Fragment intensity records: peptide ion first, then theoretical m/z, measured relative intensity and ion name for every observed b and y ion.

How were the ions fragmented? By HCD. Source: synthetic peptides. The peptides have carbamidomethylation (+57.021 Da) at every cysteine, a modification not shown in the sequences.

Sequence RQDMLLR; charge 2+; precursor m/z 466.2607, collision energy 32
175.119 100 y_1
266.121 1 b_4(2+)
285.167 6 b_2
288.203 6 y_2
322.663 2 b_5(2+)
379.205 2 b_6(2+)
400.194 63 b_3
401.287 4 y_3
531.234 36 b_4
532.328 65 y_4
644.318 67 b_5
647.354 19 y_5
757.403 44 b_6
775.413 38 y_6

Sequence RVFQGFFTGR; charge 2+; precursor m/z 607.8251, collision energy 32
175.119 73 y_1
232.140 13 y_2
256.177 9 b_2
294.666 4 b_5(2+)
333.188 6 y_3
368.200 5 b_6(2+)
403.245 9 b_3
480.257 17 y_4
492.259 4 b_8(2+)
531.304 18 b_4
588.325 32 b_5
627.325 6 y_5
684.346 43 y_6
735.394 68 b_6
812.405 24 y_7
882.462 55 b_7
959.473 91 y_8
983.510 35 b_8
1040.531 45 b_9
1058.542 100 y_9

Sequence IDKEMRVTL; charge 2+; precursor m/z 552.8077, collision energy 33
132.102 44 y_1
229.118 10 b_2
233.150 12 y_2
357.213 3 b_3
438.752 44 y_7(2+)
486.256 6 b_4
488.319 7 y_4
496.266 100 y_8(2+)
617.296 2 b_5
619.360 49 y_5
748.402 93 y_6
773.397 9 b_6
876.497 41 y_7
991.524 57 y_8

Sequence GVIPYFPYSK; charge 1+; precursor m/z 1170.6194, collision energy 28
234.145 6 y_2
270.181 3 b_3
367.234 4 b_4
397.208 2 y_3
494.261 92 y_4
530.297 5 b_5
641.329 29 y_5
677.366 19 b_6
774.419 2 b_7
804.393 2 y_6
901.445 100 y_7
937.482 2 b_8
1014.529 12 y_8
1024.514 3 b_9

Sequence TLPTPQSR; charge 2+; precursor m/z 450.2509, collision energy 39
175.119 37 y_1
215.139 7 b_2
244.135 21 y_4(2+)
262.151 4 y_2
343.185 3 y_6(2+)
390.210 9 y_3
487.262 100 y_4
588.310 22 y_5
685.363 79 y_6

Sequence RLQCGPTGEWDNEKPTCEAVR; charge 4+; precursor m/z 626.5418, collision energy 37
175.119 10 y_1
199.629 2 b_3(2+)
270.192 10 b_2
274.187 2 y_2
279.644 2 b_4(2+)
308.155 3 b_5(2+)
345.224 8 y_3
398.251 20 b_3
407.205 2 b_7(2+)
416.703 8 y_7(2+)
435.716 1 b_8(2+)
474.267 6 y_4
480.750 6 y_8(2+)
545.271 1 y_9(2+)
558.282 11 b_4
593.277 1 b_10(2+)
602.293 7 y_10(2+)
615.303 47 b_5
630.288 1 y_16(3+)
634.298 8 y_5
650.791 1 b_11(2+)
659.806 10 y_11(2+)
735.345 9 y_6
745.325 1 y_19(3+)
752.846 9 y_12(2+)
813.404 5 b_7
817.367 3 y_13(2+)
832.398 100 y_7
845.878 7 y_14(2+)
870.425 6 b_8
896.402 3 y_15(2+)
944.928 2 y_16(2+)
960.493 11 y_8
999.468 9 b_9
1089.536 4 y_9
1203.579 4 y_10
1300.574 1 b_11
1318.606 3 y_11
1504.685 1 y_12

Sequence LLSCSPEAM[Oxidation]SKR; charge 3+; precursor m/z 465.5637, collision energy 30
175.119 7 y_1
227.175 27 b_2
269.144 1 y_4(2+)
303.214 1 y_2
304.663 5 y_5(2+)
314.207 4 b_3
369.184 2 y_6(2+)
390.246 7 y_3
417.711 52 y_7(2+)
461.227 45 y_8(2+)
537.281 6 y_4
541.242 22 y_9(2+)
584.758 100 y_10(2+)
608.318 15 y_5
641.300 22 y_11(2+)
737.361 8 y_6
834.414 62 y_7
921.446 34 y_8
1081.476 2 y_9

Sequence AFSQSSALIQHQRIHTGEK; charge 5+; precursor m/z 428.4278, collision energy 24
147.113 11 y_1
219.113 33 b_2
306.145 8 b_3
333.177 5 y_3
369.200 5 y_9(3+)
411.886 6 y_10(3+)
420.738 5 y_7(2+)
434.203 8 b_4
449.581 63 y_11(3+)
484.767 13 y_8(2+)
487.276 91 y_12(3+)
510.955 100 y_13(3+)
521.235 6 b_5
539.966 48 y_14(3+)
553.297 42 y_9(2+)
568.969 41 b_15(3+)
568.976 41 y_15(3+)
571.283 4 y_5
611.662 3 y_16(3+)
617.326 58 y_10(2+)
640.673 2 y_17(3+)
673.868 65 y_11(2+)
730.410 23 y_12(2+)
765.929 9 y_13(2+)
809.445 4 y_14(2+)

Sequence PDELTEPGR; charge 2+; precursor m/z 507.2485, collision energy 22
213.087 47 b_2
232.140 1 y_2
280.145 1 y_5(2+)
329.193 54 y_3
342.130 53 b_3
401.209 1 y_7(2+)
455.214 49 b_4
458.236 32 y_4
556.261 14 b_5
559.283 100 y_5
672.367 43 y_6
685.304 19 b_6
801.410 59 y_7
916.437 47 y_8

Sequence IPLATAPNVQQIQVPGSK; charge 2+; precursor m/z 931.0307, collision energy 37
147.113 5 y_1
211.144 47 b_2
234.145 9 y_2
291.166 11 y_3
324.228 8 b_3
388.219 100 y_4
395.265 10 b_4
487.287 12 y_5
496.313 5 b_5
615.346 5 y_6
647.859 1 y_12(2+)
728.430 5 y_7
778.446 5 b_8
856.489 3 y_8
877.514 5 b_9
984.547 3 y_9
1005.573 2 b_10
1083.616 1 y_10
1133.631 3 b_11
1197.659 2 y_11
1294.711 11 y_12
1365.749 2 y_13
1537.833 2 y_15